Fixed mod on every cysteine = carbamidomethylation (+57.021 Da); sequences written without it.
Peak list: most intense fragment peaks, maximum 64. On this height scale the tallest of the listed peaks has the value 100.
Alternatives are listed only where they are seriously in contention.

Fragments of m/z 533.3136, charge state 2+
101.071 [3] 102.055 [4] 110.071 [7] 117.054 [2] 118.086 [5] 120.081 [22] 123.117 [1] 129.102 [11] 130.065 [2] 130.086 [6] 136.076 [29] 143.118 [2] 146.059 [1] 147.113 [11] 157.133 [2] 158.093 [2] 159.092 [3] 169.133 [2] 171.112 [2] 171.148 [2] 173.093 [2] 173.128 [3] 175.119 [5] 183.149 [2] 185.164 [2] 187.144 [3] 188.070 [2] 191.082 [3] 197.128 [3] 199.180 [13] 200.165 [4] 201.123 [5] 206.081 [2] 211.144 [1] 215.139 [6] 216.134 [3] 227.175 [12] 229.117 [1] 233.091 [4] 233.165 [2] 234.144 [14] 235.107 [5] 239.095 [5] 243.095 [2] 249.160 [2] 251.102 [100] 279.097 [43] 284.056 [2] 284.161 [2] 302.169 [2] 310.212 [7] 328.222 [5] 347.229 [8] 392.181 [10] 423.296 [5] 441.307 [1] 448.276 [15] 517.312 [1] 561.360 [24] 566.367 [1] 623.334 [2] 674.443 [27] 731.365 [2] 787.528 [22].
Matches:
  DYLILTLSK: almost certain, 99%
Modifications: none
Molecular formula: C50H84N10O15
Precursor mass error: +0.8 ppm
Explained intensity: 76%
Backbone bonds with an ion: 7 of 8
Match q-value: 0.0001
Protein: Phosphatidylinositol 3,4,5-trisphosphate 3-phosphatase and dual-specificity protein phosphatase PTEN (ptenb, A0AB13A9H5)
Protein positions: 336-344
Precursor neutral mass: 1064.613 Da
Peak identities:
y1-H2O 129.102
y1-NH3 130.086
imm(Y) 136.076
y1 147.113
int(LS-CO) 173.128
int(LT-CO) 187.144
int(LT-H2O) 197.128
int(LI-CO) 199.180
int(LS) 201.123
int(LT) 215.139
y2-H2O 216.134
int(LI) 227.175
y2 234.144
a2 251.102
b2 279.097
int(TLS-H2O) 284.161
int(TLS) 302.169
int(ILT-H2O) 310.212
int(ILT) 328.222
y3 347.229
b3 392.181
int(LILT) 441.307
y4 448.276
y5 561.360
y6 674.443
y7 787.528

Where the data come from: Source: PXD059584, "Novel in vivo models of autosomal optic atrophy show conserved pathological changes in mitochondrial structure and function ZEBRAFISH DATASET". Species sampled: Danio rerio. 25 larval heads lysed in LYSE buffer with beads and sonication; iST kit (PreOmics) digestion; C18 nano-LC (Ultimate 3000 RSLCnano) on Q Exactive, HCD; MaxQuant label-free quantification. Recorded for this sample: material: larval heads. Digestion protease: trypsin. MS used: Q Exactive. The peak lists were processed by MaxQuant, which moves fragments of known charge to their 1+ m/z.